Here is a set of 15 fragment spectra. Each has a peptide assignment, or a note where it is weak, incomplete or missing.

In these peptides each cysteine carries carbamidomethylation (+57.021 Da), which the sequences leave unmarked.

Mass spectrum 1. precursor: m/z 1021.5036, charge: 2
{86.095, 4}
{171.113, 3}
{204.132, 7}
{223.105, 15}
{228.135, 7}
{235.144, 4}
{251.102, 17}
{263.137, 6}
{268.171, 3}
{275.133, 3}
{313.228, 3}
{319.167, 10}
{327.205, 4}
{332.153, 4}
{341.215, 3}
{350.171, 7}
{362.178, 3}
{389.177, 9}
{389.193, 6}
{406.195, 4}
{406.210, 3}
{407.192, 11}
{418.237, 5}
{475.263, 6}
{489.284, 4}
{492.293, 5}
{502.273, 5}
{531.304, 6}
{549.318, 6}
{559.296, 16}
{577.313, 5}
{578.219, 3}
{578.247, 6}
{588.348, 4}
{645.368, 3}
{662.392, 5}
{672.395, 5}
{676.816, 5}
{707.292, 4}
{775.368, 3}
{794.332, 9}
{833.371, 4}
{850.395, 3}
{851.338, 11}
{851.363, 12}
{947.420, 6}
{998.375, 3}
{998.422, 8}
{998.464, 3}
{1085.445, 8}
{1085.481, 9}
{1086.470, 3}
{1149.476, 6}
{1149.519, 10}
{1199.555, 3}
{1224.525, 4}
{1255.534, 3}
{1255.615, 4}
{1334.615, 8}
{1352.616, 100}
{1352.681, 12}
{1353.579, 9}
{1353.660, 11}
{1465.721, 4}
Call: SYVGIGLPGLSFGSEGDSDGK [very high]
Formula: C89H136N22O33; Precursor mass error: +14.0 ppm; Cleavages seen: 14 of 20; Source protein: E3 ubiquitin-protein ligase TRIM71 (TRIM71, Q2Q1W2); Species: Homo sapiens
Peak labels: 1352.616 y(14); 251.102 b(2); 559.296 b(6)-18; 223.105 a(2); 851.338 y(9); 407.192 b(4); 319.167 y(3); 389.177 b(4)-18; 794.332 y(8); 998.422 y(10); 1085.445 y(11); 1334.615 y(14)-18; 350.171 b(3); 228.135 int(GIG); 204.132 y(2); 578.247 y(6); 676.816 y(14)^2; 502.273 b(5)-18; 327.205 int(VGIG); 406.195 y(4); 707.292 y(7); 86.095 Imm-L/I; 1255.534 y(13); 171.113 int(GI)

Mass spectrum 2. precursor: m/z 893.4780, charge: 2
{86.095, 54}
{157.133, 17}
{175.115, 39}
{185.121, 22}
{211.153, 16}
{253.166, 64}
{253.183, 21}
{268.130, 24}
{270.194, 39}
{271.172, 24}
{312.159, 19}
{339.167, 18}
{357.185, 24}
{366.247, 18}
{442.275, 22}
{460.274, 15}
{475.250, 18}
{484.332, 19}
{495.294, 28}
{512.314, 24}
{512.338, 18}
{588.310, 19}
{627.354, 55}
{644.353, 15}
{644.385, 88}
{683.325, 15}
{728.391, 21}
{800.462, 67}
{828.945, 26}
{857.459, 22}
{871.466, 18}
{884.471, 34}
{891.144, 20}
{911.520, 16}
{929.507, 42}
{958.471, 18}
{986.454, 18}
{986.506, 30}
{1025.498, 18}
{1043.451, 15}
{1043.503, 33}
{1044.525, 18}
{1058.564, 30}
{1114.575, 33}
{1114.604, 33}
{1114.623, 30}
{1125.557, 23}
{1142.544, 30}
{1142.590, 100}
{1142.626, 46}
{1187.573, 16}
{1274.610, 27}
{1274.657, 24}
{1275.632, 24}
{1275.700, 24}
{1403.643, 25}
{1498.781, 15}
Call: IRLESEEEGVPSTAIR [very high]
Formula: C75H128N22O28; Precursor mass error: +8.2 ppm; Cleavages seen: 9 of 15; Source protein: Cyclin-dependent kinase 1 (CDK1, P06493); Species: Homo sapiens
Peak labels: 1142.590 b(10); 644.385 y(6); 800.462 y(8); 253.166 b(2)-17; 627.354 y(6)-17; 86.095 Imm-L/I; 929.507 y(9); 270.194 b(2); 884.471 parent-18^2; 1043.503 b(9); 1114.575 a(10); 1058.564 y(10); 495.294 b(4)-17; 1274.610 y(12); 1403.643 y(13); 271.172 y(2)-17; 512.314 b(4); 1125.557 b(10)-17; 442.275 y(4)-18; 728.391 b(6); 1025.498 b(9)-18; 366.247 b(3)-17; 1187.573 y(11)

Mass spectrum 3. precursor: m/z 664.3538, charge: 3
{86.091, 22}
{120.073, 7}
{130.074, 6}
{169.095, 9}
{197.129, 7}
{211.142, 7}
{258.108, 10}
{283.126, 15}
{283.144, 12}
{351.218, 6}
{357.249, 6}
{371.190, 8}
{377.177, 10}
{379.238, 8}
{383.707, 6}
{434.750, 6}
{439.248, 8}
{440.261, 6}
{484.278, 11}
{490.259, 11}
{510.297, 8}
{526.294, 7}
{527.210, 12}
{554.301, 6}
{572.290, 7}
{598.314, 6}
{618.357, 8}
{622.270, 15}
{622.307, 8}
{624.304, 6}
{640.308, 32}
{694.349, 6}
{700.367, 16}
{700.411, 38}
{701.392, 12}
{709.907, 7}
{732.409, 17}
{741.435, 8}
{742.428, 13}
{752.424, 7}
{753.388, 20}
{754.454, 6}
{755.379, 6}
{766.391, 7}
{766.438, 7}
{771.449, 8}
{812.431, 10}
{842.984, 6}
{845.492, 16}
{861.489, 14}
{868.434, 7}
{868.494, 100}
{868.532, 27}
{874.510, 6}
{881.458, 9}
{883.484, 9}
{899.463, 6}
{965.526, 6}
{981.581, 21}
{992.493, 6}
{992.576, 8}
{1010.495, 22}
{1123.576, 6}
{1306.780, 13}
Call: EDPANILQELPAPLLDDK [high]
Formula: C88H143N21O31; Precursor mass error: +6.9 ppm; Cleavages seen: 10 of 17; Source protein: Elongator complex protein 4 (ELP4, Q96EB1); Species: Homo sapiens
Peak labels: 868.494 y(8); 700.411 y(6); 640.308 b(6); 1010.495 b(9); 981.581 y(9); 753.388 b(7); 283.144 int(PAN); 527.210 b(5); 490.259 y(4); 377.177 y(3); 881.458 b(8); 379.238 int(LPAP); 771.449 y(7); 434.750 y(8)^2; 1123.576 b(10); 992.493 b(9)-18

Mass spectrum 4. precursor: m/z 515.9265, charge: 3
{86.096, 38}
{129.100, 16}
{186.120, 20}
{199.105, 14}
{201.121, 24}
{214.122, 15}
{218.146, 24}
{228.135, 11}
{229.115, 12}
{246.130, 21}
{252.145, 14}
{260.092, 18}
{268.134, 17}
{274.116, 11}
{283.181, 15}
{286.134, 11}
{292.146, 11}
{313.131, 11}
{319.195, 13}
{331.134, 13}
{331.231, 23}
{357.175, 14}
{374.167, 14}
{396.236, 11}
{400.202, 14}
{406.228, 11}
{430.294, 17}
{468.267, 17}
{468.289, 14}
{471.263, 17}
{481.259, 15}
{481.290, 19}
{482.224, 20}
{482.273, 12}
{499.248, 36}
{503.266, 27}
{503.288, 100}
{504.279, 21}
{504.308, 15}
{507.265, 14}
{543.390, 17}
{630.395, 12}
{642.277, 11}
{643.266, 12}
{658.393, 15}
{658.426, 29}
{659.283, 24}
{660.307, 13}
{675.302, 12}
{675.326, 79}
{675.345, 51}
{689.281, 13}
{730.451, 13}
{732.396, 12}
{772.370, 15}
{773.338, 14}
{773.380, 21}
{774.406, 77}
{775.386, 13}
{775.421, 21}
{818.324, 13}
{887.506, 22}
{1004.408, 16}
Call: GDINVCIVGDPSTAK [very high]
Formula: C64H108N18O24S; Precursor mass error: +4.7 ppm; Cleavages seen: 9 of 14; Source protein: DNA replication licensing factor MCM6 (MCM6, Q14566); Species: Homo sapiens
Peak labels: 503.288 y(5); 675.326 y(7); 774.406 y(8); 86.096 Imm-L/I; 499.248 b(5); 201.121 y(2)-17; 218.146 y(2); 659.283 b(6); 773.380 parent^2; 482.224 b(5)-17; 268.134 b(3)-18; 129.100 y(1)-18; 772.370 b(7); 252.145 y(5)^2; 357.175 int(PSTA); 319.195 y(3); 406.228 y(4); 286.134 b(3)

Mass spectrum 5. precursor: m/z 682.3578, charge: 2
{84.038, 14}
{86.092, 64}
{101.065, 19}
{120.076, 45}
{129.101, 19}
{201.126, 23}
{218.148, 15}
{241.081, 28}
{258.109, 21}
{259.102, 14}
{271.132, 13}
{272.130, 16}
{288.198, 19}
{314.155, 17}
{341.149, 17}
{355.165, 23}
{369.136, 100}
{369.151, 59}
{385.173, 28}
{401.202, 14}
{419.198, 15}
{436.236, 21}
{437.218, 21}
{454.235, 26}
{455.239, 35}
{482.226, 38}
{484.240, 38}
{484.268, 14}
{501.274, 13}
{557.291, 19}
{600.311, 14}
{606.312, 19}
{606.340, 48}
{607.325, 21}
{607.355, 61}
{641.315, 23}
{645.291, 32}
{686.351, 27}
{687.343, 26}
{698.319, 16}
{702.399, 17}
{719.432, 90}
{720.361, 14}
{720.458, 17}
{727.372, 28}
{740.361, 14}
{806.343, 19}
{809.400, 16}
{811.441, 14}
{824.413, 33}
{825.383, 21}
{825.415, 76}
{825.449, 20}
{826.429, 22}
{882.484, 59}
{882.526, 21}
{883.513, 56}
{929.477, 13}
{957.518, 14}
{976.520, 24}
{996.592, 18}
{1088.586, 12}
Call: [Gln->pyro-Glu]-QEQLYLGLFNR [very high]
Formula: C63H94N16O18; Precursor mass error: +5.7 ppm; Cleavages seen: 6 of 10; Source protein: SWI/SNF-related matrix-associated actin-dependent regulator of chromatin subfamily A containing DEAD/H box 1 (SMARCAD1, Q9H4L7); Species: Homo sapiens
Peak labels: 369.136 b(3); 719.432 y(6); 882.484 y(7); 606.340 y(5); 482.226 b(4); 645.291 b(5); 241.081 b(2); 454.235 a(4); 436.236 y(3); 702.399 y(6)-17; 341.149 a(3); 272.130 y(2)-17; 419.198 y(3)-17; 740.361 b(6)-18

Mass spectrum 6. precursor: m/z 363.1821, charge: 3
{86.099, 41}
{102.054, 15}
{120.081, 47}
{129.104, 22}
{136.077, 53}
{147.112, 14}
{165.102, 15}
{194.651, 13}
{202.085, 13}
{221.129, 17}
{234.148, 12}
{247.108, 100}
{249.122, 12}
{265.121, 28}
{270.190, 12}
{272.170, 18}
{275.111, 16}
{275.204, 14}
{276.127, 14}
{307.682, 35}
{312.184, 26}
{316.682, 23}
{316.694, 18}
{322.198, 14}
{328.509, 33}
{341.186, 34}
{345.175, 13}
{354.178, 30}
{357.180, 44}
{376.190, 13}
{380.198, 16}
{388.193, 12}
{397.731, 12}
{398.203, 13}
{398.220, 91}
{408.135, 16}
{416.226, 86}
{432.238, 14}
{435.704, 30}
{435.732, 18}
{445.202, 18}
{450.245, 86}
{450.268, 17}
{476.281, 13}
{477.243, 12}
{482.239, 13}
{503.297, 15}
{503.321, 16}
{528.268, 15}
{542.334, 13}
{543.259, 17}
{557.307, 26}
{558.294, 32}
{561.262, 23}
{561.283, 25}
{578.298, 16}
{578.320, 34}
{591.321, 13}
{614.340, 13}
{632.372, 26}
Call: EYYEDIKK [very high]
Formula: C50H74N10O17; Precursor mass error: +1.0 ppm; Cleavages seen: 6 of 7; Source protein: Lipid droplet-associated hydrolase (LDAH, Q9H6V9); Species: Homo sapiens
Peak labels: 398.220 y(6)^2; 136.077 Imm-Y; 357.180 parent-18^3; 86.099 Imm-L/I; 307.682 y(5)-18^2; 265.121 a(2); 632.372 y(5); 316.682 y(5)^2; 129.104 y(1)-18; 503.321 y(4); 102.054 a(1); 147.112 y(1); 275.204 y(2); 194.651 y(3)^2; 614.340 y(5)-18

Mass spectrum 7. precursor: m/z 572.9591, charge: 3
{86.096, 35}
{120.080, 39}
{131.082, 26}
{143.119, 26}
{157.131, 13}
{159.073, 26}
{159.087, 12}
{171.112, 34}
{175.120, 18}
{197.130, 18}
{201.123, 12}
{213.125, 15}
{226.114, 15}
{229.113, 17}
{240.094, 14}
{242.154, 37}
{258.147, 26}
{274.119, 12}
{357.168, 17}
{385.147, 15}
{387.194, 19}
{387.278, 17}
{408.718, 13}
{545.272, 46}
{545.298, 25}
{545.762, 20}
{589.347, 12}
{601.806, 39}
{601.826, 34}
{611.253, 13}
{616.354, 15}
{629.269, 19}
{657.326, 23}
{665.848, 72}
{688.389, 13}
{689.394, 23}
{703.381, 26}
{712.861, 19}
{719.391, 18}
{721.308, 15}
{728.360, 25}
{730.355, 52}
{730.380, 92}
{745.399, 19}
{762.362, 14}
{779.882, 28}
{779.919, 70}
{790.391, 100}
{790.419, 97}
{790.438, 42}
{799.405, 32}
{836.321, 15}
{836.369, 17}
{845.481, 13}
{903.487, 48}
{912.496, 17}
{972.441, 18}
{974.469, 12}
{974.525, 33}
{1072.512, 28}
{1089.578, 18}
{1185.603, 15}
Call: SAVEQLCLAESTRPR [very high]
Formula: C70H121N23O25S; Precursor mass error: -4.1 ppm; Cleavages seen: 9 of 14; Source protein: Pleckstrin homology domain-containing family A member 5 (PLEKHA5, Q9HAU0); Species: Homo sapiens
Peak labels: 730.380 y(12)^2; 665.848 y(11)^2; 779.919 y(13)^2; 545.272 y(9)^2; 86.096 Imm-L/I; 601.826 y(10)^2; 799.405 y(7)-17; 1072.512 y(9)-17; 159.073 b(2); 258.147 b(3); 131.082 a(2); 728.360 y(6)-17; 657.326 y(11)-17^2; 745.399 y(6); 387.194 b(4); 175.120 y(1); 912.496 y(8)-17; 1185.603 y(10)-17; 616.354 y(5); 408.718 y(7)^2

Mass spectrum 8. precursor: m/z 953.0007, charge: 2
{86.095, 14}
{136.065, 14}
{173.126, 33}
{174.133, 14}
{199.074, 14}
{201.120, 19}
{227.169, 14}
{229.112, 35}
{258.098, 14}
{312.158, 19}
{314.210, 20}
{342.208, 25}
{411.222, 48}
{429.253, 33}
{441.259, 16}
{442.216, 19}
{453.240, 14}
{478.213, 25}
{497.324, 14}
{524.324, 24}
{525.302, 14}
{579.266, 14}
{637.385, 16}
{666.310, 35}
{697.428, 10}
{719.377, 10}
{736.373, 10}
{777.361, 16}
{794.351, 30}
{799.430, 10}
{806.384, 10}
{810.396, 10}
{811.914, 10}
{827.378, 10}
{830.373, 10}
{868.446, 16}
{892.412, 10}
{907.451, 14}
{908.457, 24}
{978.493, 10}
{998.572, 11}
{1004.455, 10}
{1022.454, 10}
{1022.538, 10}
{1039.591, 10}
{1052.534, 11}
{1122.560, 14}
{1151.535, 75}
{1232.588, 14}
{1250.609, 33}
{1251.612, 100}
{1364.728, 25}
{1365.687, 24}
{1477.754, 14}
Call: TVLDLIVEDLQSTSEDK [high]
Formula: C81H137N19O33; Precursor mass error: +12.7 ppm; Cleavages seen: 7 of 16; Source protein: Protein virilizer homolog (VIRMA, Q69YN4); Species: Homo sapiens
Peak labels: 411.222 b(4)-18; 173.126 a(2); 794.351 y(7); 478.213 y(4); 314.210 b(3); 201.120 b(2); 637.385 b(6)-18; 86.095 Imm-L/I; 579.266 y(5); 907.451 y(8); 1232.588 y(11)-18; 1004.455 y(9)-18; 1022.454 y(9)

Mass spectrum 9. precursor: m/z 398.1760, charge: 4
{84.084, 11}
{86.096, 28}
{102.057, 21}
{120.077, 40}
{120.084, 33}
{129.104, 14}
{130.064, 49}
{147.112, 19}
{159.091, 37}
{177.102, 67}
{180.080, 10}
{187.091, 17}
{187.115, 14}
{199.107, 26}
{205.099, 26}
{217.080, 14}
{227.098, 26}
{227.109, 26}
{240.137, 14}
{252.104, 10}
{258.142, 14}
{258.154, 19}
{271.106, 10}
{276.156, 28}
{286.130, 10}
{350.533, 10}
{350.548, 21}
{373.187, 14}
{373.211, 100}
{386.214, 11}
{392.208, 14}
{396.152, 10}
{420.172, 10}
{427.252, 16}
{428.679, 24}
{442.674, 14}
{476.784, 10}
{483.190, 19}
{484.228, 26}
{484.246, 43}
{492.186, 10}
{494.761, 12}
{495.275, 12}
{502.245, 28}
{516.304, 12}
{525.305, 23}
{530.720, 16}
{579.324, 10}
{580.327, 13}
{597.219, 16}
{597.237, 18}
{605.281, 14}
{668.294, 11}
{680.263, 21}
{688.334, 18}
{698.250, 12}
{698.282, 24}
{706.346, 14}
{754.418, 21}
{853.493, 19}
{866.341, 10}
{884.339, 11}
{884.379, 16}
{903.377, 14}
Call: GFSEEHNTWEPEK [very high]
Formula: C70H96N18O25; Precursor mass error: -2.8 ppm; Cleavages seen: 6 of 12; Source protein: Chromobox protein homolog 5 (CBX5, P45973); Species: Homo sapiens
Peak labels: 373.211 y(3); 177.102 a(2); 484.246 y(4)-18; 159.091 Imm-W; 502.245 y(4); 276.156 y(2); 205.099 b(2); 102.057 Imm-E; 147.112 y(1); 688.334 y(5); 129.104 y(1)-18; 258.142 y(2)-18; 442.674 b(8)-18^2; 884.339 b(8)-18; 396.152 int(EEH)

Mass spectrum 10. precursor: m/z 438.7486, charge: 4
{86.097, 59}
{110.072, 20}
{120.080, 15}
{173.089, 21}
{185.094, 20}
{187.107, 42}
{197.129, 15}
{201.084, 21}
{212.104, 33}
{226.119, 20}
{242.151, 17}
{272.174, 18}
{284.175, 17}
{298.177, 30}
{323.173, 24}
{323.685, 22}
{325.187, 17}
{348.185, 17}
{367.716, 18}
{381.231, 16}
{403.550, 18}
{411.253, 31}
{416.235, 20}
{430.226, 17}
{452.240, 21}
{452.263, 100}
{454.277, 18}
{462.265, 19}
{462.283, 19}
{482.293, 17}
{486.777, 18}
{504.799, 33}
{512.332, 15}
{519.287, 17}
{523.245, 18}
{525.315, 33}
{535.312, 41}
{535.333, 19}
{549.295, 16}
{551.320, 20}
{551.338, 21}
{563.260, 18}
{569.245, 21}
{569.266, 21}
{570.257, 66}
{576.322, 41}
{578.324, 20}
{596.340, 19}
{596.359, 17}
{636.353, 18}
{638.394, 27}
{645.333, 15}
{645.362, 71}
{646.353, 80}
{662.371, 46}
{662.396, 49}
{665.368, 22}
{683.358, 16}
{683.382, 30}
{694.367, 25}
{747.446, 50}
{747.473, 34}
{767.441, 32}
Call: SPLLAGGSPPQPVVPAHK [very high]
Formula: C80H130N22O22; Precursor mass error: -4.4 ppm; Cleavages seen: 11 of 17; Source protein: Nucleoporin NUP35 (NUP35, Q8NFH5); Species: Homo sapiens
Peak labels: 452.263 y(4); 86.097 Imm-L/I; 747.446 y(7); 662.371 y(14)-18^2; 535.312 y(10)^2; 411.253 b(4); 298.177 b(3); 683.382 b(8); 323.173 int(PPQ); 665.368 b(8)-18; 551.338 y(5); 578.324 b(7)-18; 185.094 b(2); 110.072 Imm-H; 596.340 b(7); 486.777 y(9)^2; 482.293 b(5); 284.175 y(2); 325.187 int(QPV); 242.151 int(LAG)

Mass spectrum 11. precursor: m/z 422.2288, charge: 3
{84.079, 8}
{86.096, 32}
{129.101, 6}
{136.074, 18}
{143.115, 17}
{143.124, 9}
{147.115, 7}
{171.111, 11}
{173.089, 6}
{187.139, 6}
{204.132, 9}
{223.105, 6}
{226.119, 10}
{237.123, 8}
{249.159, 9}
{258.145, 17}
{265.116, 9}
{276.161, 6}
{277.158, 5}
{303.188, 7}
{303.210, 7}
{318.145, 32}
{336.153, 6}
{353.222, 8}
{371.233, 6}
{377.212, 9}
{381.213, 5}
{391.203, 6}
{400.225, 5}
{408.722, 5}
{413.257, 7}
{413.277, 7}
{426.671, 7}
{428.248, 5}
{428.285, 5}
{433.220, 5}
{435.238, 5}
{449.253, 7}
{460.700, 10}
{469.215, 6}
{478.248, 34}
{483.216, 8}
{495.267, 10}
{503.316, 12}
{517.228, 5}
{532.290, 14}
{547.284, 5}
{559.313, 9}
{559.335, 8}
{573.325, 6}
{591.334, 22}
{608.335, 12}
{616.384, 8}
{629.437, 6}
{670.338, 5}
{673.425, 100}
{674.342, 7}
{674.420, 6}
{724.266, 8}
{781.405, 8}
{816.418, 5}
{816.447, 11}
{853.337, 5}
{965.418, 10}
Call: ATYLPQLTTEK [very high]
Formula: C57H93N13O19; Precursor mass error: -5.1 ppm; Cleavages seen: 6 of 10; Source protein: Short/branched chain specific acyl-CoA dehydrogenase, mitochondrial (ACADSB, P45954); Species: Homo sapiens
Peak labels: 478.248 y(4); 86.096 Imm-L/I; 318.145 b(3)-18; 591.334 y(5); 136.074 Imm-Y; 258.145 y(2)-18; 816.447 y(7); 84.079 Imm-K-17; 147.115 y(1); 674.342 b(6); 173.089 b(2); 129.101 y(1)-18; 336.153 b(3); 573.325 y(5)-18; 408.722 y(7)^2; 670.338 int(PQLTTE)

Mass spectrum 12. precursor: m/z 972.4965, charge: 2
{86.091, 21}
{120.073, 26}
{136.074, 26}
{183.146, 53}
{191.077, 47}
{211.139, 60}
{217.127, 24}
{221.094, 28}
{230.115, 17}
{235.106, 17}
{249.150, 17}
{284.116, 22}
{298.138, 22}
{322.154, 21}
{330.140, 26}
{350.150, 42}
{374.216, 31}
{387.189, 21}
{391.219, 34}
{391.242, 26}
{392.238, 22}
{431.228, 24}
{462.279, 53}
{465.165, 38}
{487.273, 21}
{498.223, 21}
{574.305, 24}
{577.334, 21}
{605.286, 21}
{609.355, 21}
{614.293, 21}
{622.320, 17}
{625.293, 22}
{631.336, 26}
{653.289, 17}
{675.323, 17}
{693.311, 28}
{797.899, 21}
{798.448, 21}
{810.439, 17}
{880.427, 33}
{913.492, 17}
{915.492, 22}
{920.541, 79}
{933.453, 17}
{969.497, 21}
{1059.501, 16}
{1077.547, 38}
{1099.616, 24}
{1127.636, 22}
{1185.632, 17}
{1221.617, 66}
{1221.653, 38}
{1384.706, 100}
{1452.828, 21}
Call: YWPLYGEDPITFAPFK [high]
Formula: C98H130N18O24; Precursor mass error: +14.3 ppm; Cleavages seen: 7 of 15; Source protein: Tyrosine-protein phosphatase non-receptor type 12 (PTPN12, Q05209); Species: Homo sapiens
Peak labels: 1384.706 y(12); 920.541 y(8); 1221.617 y(11); 462.279 y(4); 350.150 b(2); 465.165 int(YGED); 374.216 y(3)-17; 136.074 Imm-Y; 391.242 y(3); 322.154 a(2); 609.355 y(5); 797.899 y(14)^2

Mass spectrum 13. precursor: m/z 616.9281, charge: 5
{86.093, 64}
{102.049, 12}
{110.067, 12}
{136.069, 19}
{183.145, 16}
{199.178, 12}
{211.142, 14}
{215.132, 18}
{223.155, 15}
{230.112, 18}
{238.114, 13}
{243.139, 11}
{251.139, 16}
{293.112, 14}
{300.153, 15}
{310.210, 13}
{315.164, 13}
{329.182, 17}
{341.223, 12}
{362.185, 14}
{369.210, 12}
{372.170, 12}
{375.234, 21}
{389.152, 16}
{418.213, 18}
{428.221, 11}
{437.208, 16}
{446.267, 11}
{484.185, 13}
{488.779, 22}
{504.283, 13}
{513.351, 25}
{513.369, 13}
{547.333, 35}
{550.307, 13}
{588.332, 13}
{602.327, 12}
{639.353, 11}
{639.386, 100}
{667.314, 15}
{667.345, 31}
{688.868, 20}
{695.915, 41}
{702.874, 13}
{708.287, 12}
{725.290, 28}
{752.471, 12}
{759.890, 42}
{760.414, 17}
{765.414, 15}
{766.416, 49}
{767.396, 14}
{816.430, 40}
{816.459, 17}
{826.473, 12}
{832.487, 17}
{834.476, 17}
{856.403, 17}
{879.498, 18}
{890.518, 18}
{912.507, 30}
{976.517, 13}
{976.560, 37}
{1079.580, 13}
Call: APTAWVRPPCPVWASRLQEHSPEPRR [low]
Peak labels: 759.890 b(13)^2; 488.779 b(9)^2; 879.498 b(8); 765.414 b(7)-17; 976.517 b(9); 702.874 y(11)^2

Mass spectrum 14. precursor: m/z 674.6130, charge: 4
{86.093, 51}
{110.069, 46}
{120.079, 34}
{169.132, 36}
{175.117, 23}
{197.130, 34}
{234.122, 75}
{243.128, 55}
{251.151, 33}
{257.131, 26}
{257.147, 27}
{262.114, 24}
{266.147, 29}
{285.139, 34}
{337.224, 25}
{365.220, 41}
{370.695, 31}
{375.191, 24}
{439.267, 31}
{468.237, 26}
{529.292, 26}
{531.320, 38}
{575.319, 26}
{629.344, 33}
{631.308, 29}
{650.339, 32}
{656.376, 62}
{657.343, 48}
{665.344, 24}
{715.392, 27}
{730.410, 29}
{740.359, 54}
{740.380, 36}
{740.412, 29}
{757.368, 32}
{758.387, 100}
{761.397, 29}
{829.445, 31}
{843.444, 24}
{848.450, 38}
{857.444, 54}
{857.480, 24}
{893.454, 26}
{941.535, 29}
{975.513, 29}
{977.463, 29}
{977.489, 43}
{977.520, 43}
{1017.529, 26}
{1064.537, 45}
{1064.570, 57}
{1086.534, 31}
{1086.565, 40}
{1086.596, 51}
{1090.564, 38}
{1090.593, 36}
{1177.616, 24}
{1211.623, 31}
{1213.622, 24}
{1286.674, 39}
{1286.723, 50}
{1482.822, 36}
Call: RPSTSQTVSTPAPVPVIESTEAIEAK [high]
Formula: C116H195N31O42; Precursor mass error: +5.7 ppm; Cleavages seen: 10 of 25; Source protein: Nucleoprotein TPR (TPR, P12270); Species: Homo sapiens
Peak labels: 758.387 b(7); 857.444 b(8); 740.359 b(7)-18; 657.343 b(6); 977.489 y(9); 365.220 int(PAPV); 1286.674 y(12); 1090.564 y(10); 531.320 y(5); 848.450 y(8); 1482.822 y(14); 629.344 a(6); 370.695 b(7)-18^2; 761.397 y(7); 1213.622 b(12)

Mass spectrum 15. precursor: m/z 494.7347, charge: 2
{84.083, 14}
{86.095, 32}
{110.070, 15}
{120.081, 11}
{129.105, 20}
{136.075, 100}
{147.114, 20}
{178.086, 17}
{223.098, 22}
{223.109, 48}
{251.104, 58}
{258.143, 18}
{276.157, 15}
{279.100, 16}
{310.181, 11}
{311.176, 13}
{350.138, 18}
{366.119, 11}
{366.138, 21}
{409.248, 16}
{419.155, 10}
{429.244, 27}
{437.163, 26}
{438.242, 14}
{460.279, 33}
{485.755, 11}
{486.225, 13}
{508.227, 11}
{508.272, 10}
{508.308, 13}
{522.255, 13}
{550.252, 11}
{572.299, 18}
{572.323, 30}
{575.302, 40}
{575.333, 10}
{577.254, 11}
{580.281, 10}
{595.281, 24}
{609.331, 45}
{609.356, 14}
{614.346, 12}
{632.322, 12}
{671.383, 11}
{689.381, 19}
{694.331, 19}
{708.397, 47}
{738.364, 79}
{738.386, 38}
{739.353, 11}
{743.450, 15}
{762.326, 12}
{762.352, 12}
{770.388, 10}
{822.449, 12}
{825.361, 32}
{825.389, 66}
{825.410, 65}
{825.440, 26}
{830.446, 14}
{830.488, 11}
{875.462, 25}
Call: YSYDALEK [very high]
Formula: C45H65N9O16; Precursor mass error: -0.1 ppm; Cleavages seen: 6 of 7; Source protein: Endoplasmic reticulum transmembrane helix translocase (ATP13A1, Q9HD20); Species: Homo sapiens
Peak labels: 136.075 Imm-Y; 738.364 y(6); 825.389 y(7); 251.104 b(2); 223.109 a(2); 575.302 y(5); 460.279 y(4); 86.095 Imm-L/I; 147.114 y(1); 350.138 int(YDA); 258.143 y(2)-18; 276.157 y(2); 486.225 parent-17^2

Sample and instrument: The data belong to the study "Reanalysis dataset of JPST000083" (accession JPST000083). Origin (species): Homo sapiens. Deep proteome profiling of a human induced pluripotent stem cell line by single-shot LC-MS/MS on a two-meter monolithic silica C18 capillary column without prefractionation. there are no experimental groups. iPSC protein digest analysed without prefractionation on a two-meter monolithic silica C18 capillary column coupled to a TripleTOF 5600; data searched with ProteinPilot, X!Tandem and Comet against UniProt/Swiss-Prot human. Protein digestion was performed with trypsin. Instrument for these spectra: TripleTOF 5600.